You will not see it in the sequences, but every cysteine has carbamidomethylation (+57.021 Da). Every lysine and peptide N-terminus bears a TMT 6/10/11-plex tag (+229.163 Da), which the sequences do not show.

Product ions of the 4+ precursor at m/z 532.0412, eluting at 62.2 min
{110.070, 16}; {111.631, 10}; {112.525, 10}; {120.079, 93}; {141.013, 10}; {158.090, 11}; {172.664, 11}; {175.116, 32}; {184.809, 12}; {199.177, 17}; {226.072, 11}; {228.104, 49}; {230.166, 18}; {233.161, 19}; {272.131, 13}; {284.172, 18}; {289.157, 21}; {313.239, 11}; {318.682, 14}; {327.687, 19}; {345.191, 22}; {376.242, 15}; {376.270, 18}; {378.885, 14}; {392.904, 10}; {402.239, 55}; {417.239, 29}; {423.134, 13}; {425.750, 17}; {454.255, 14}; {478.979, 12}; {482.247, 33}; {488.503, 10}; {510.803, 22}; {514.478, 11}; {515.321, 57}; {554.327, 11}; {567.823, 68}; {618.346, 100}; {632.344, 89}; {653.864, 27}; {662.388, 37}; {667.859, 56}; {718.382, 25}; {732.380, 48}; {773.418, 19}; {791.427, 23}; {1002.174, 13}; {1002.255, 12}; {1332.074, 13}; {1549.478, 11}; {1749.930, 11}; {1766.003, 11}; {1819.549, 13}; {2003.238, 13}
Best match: DHIVRVANEAEFILNR [99%]
Modified residues: only the fixed ones; Precursor mass error: -13.4 ppm; Explained intensity: 60%; Backbone bonds with an ion: 12 of 15; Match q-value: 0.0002; Species: Mus musculus; Precursor neutral mass: 2124.136 Da
Assigned peaks: 110.070 -> immonium H, 120.079 -> immonium F, 158.090 -> y1-NH3, 175.116 -> y1, 230.166 -> tag ion, 272.131 -> y2-NH3, 284.172 -> b5³⁺, 289.157 -> y2, 345.191 -> b1, 378.885 -> b8³⁺, 402.239 -> y3, 417.239 -> b5-NH3²⁺, 425.750 -> b5²⁺, 454.255 -> a2, 482.247 -> b2, 510.803 -> b7²⁺, 515.321 -> y4, 567.823 -> b8²⁺, 632.344 -> b9²⁺, 662.388 -> y5, 667.859 -> b10²⁺, 732.380 -> b11²⁺, 773.418 -> y6-H2O, 791.427 -> y6

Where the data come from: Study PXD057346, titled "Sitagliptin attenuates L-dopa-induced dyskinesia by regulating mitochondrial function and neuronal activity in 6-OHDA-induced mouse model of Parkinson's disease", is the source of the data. organism=Mus musculus. Sample conditions: run type: fraction series; material: striatum; mixed conditions: vehicle + L-dopa and sitagliptin + L-dopa; fraction: fraction 03. Cleavage enzyme: trypsin. Mass spectrometer: Orbitrap Exploris 240. Fragmentation method: HCD.